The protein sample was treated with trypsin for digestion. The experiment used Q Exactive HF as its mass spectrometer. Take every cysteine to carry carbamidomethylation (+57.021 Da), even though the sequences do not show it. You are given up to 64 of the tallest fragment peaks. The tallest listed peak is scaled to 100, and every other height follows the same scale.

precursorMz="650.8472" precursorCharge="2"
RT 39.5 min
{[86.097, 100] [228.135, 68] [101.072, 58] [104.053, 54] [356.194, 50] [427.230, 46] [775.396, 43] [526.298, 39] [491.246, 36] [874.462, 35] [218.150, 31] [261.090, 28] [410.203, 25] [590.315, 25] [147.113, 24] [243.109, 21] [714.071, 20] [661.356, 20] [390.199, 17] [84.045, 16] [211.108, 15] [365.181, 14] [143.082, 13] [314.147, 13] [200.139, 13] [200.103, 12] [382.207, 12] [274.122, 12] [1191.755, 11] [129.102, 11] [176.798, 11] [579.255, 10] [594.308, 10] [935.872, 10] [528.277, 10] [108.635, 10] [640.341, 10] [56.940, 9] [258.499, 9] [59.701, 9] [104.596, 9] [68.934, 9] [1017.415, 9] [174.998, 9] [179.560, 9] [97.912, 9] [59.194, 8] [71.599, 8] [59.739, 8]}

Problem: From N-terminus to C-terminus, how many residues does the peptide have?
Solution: Length: 13 residues.

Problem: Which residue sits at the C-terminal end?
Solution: The residue is lysine (K).

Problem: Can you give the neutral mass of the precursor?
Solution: Neutral mass = 2 × (m/z − 1.00728) = 1299.680 Da.

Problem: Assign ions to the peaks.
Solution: imm L/I = 86.10, b2 = 228.14, imm Q = 101.07, b3 = 356.19, b4 = 427.23, y8 = 775.40, b5 = 526.30, y5 = 491.25, y9 = 874.46, y2 = 218.15, b4-NH3 = 410.20, y6 = 590.32, y1 = 147.11, internal NQ = 243.11, y7 = 661.36, y4 = 390.20, imm Q-NH3 = 84.05, b2-NH3 = 211.11, internal NQA = 314.15, a2 = 200.14, internal QA = 200.10, y1-H2O = 129.10, y12(2+) = 594.31, y11-H2O(2+) = 528.28, b6 = 640.34

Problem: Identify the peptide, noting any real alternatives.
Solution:
#1 LNQAVNAVTGDAK: 0.99

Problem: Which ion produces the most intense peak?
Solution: The peak at m/z 86.097 belongs to imm L/I, i.e. the immonium ion of leucine or isoleucine.